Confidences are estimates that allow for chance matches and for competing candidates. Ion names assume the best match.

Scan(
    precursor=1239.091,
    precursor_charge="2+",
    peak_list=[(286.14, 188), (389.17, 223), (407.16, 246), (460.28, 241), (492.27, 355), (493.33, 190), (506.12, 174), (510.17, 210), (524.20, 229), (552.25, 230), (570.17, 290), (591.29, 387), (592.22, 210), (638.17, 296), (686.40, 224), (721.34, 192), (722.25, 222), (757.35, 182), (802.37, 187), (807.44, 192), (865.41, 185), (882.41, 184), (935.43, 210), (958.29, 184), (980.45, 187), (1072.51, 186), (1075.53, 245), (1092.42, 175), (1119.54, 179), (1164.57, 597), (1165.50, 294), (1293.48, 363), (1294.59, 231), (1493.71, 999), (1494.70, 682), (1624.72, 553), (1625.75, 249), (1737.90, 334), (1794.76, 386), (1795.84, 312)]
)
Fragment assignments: 492.27 y4, 591.29 y5 +V, 807.44 y7 +SE, 935.43 y8 +Q, 1164.57 y10 +TQ, 1293.48 y11 +E, 1493.71 y13 +SL, 1624.72 y14 +M, 1737.90 y15 +L, 1794.76 y16 +G, 570.17 b5, 552.25 b5-H2O, 722.25 b7-H2O, 1165.50 y10 iso1, 1294.59 y11 iso1, 1494.70 y13 iso1, 1625.75 y14 iso1, 1795.84 y16 iso1
Call: YGM[Oxidation]SDLGLMSLETQQSEVFLGR
Assignment confidence: almost certain, 99%
Modifications: oxidation on M3 | Formula: C106H169N27O37S2 | Calculated mass: 2476.1614 Da | Bond coverage: 11 of 21 | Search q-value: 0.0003 | Protein: ATP-dependent zinc metalloprotease FtsH (ftsH, Q10W04) | Organism: Trichodesmium erythraeum | Precursor neutral mass: 2476.167 Da | Order taken from the database: Y1-D5, S10-L11, T13-Q14, S16-E17, F19-R22

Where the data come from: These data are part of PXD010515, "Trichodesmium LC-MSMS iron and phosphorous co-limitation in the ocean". The sample was prepared from Trichodesmium erythraeum IMS101. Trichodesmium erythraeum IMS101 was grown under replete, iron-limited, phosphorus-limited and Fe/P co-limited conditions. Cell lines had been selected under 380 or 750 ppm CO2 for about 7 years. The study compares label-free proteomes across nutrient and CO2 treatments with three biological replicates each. Conditions of this sample: strain: IMS101. For digestion, trypsin was used. Acquisition instrument: Orbitrap Fusion. Fragment masses are of low resolution, good to about 0.5 m/z.